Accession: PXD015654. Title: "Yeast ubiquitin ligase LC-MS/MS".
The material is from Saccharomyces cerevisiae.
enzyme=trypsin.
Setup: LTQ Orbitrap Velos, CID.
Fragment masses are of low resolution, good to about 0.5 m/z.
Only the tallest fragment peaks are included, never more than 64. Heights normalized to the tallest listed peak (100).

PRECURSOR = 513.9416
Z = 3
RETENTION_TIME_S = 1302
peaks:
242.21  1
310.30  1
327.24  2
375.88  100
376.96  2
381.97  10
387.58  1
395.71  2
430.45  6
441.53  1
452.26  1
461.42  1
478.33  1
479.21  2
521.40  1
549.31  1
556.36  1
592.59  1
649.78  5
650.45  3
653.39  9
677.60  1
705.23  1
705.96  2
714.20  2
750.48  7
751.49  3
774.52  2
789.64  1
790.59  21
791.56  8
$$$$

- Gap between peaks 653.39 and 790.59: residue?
  A gap of 137.20 fits histidine (H), residue mass 137.06.

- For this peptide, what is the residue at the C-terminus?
  K, that is, lysine.

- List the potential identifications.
  WFFRLHYLTEK, 98%

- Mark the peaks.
  b5++ 375.88
y6+ 790.59
y5+ 653.39
y6+ isotope 791.56
b5+ 750.48
b5+ isotope 751.49
y5++ 327.24

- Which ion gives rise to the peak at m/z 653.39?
  m/z 653.39 is due to y5+, that is, the last 5 residues (YLTEK), charge 1+.